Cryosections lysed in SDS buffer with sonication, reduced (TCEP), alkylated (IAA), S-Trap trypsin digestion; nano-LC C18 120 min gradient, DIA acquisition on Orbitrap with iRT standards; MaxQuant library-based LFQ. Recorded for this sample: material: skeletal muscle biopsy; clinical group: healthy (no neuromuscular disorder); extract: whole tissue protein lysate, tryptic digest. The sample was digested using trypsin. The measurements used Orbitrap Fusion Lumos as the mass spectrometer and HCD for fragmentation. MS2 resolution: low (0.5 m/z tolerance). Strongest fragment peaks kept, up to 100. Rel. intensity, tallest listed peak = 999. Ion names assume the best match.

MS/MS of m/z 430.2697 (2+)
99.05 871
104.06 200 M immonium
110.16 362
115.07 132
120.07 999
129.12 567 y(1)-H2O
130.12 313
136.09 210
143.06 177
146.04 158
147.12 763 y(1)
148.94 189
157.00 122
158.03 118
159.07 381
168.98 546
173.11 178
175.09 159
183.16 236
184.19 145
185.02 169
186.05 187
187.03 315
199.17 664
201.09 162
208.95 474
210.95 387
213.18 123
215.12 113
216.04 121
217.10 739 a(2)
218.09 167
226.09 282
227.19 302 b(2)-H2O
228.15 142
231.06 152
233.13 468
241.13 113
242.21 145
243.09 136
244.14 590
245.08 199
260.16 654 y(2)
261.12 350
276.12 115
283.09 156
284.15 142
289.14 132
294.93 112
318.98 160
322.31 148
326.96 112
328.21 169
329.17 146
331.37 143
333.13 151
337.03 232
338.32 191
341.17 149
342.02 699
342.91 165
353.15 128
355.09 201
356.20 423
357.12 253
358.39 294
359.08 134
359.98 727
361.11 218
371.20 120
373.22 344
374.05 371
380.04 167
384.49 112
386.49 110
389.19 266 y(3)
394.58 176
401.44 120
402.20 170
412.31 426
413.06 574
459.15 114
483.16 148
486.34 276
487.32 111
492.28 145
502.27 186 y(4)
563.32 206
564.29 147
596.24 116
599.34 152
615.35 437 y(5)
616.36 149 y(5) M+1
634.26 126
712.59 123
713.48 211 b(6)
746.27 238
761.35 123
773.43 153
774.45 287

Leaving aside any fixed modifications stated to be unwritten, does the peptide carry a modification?
No, there is none to report.

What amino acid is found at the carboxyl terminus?
It is lysine (K).

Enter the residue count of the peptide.
It contains 7 residues.

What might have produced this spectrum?
LMLIELK
ID confidence: 90%
Alternatives: MELIILK [5%]
Different peptides fit this precursor.